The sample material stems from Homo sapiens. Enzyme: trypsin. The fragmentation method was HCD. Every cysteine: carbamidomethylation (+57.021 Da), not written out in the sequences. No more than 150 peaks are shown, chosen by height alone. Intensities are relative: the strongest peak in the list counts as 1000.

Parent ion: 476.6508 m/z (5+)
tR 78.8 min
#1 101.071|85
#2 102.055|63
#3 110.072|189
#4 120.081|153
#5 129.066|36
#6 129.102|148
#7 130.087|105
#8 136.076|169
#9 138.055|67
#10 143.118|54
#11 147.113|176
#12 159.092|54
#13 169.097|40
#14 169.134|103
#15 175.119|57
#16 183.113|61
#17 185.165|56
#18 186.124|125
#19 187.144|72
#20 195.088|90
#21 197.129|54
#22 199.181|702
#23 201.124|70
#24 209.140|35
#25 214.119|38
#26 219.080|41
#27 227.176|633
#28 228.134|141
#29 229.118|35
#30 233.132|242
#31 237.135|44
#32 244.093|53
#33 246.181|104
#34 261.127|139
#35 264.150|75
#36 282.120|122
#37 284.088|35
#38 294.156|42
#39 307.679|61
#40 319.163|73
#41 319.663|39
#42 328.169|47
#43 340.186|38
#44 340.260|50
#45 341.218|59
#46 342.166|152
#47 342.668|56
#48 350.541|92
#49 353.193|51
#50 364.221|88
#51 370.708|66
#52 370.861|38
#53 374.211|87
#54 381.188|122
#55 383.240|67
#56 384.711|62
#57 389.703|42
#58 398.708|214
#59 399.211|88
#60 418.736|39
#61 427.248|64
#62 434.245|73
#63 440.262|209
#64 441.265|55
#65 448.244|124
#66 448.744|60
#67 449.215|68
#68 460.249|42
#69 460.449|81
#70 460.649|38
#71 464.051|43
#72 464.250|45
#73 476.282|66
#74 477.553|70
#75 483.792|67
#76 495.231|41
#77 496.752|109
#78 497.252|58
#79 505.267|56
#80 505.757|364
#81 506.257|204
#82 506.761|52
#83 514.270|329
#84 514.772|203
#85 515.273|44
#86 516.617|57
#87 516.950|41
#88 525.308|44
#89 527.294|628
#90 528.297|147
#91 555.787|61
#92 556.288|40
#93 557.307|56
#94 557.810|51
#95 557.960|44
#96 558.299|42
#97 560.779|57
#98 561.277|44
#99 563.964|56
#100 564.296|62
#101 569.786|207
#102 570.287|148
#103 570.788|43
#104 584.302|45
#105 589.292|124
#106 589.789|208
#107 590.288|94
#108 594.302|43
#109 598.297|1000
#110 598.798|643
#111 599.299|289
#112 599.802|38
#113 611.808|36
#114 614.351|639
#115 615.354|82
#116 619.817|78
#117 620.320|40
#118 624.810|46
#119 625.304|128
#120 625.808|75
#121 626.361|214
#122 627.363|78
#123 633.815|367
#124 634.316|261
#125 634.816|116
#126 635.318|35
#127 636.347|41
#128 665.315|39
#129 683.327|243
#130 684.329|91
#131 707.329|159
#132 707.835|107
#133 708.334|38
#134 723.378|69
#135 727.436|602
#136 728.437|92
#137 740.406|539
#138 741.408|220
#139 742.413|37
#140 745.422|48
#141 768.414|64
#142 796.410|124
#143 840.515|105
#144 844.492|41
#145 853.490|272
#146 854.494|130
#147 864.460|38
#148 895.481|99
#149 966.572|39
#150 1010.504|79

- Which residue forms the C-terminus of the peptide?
  Lysine (K)

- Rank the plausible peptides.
  1. EYRPHLVDQGAM(ox)LLNVSGHVK (prob. 0.99)

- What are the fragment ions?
  immonium Q	101.071
a(1)	102.055
immonium H	110.072
internal GA	129.066
y(1)-H2O	129.102
y(1)-NH3	130.087
immonium Y	136.076
y(1)	147.113
internal NV-CO	186.124
internal GH	195.088
internal LL-CO	199.181
internal HV-CO	209.140
internal NV	214.119
internal AM(ox)	219.080
internal LL	227.176
internal LN	228.134
internal M(ox)L-CO	233.132
internal HV	237.135
internal DQ	244.093
y(2)	246.181
internal M(ox)L	261.127
y(5)^2	264.150
internal SGH	282.120
internal GHV	294.156
internal LLN	341.218
b(5)^2	342.166
b(5)^2+i	342.668
y(7)^2	370.708
internal M(ox)LL	374.211
internal VSGH	381.188
y(3)	383.240
b(6)-H2O^2	389.703
b(6)^2	398.708
b(6)^2+i	399.211
y(8)-NH3^2	418.736
y(8)^2	427.248
y(4)	440.262
y(4)+i	441.265
b(7)^2	448.244
b(7)^2+i	448.744
b(3)	449.215
y(9)^2	483.792
b(8)-H2O^2	496.752
b(8)-H2O^2+i	497.252
b(8)^2	505.757
b(8)^2+i	506.257
b(8)^2+2i	506.761
y(10)-CH4SO^2	525.308
y(5)	527.294
y(5)+i	528.297
y(10)^2	557.307
y(10)^2+i	557.810
b(9)-H2O^2	560.779
b(9)-H2O^2+i	561.277
b(9)^2	569.786
b(9)^2+i	570.287
b(9)^2+2i	570.788
b(10)-H2O^2	589.292
b(10)-NH3^2	589.789
b(10)-NH3^2+i	590.288
b(10)^2	598.297
b(10)^2+i	598.798
b(10)^2+2i	599.299
b(10)^2+3i	599.802
b(11)-H2O^2	624.810
b(11)-NH3^2	625.304
b(11)-NH3^2+i	625.808
y(6)	626.361
y(6)+i	627.363
b(11)^2	633.815
b(11)^2+i	634.316
b(11)^2+2i	634.816
b(11)^2+3i	635.318
b(5)-H2O	665.315
b(5)	683.327
b(5)+i	684.329
b(12)^2	707.329
b(12)^2+i	707.835
b(12)^2+2i	708.334
y(7)-NH3	723.378
y(7)	740.406
y(7)+i	741.408
y(7)+2i	742.413
a(6)	768.414
b(6)	796.410
y(8)	853.490
y(8)+i	854.494
b(7)	895.481
y(9)	966.572
b(8)	1010.504

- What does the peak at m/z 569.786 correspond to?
  For m/z 569.786, the assignment is b(9)^2: the first 9 residues (EYRPHLVDQ), charge 2+.

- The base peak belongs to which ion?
  The ion b(10)^2 gives the peak at m/z 598.297; it corresponds to the first 10 residues (EYRPHLVDQG), charge 2+.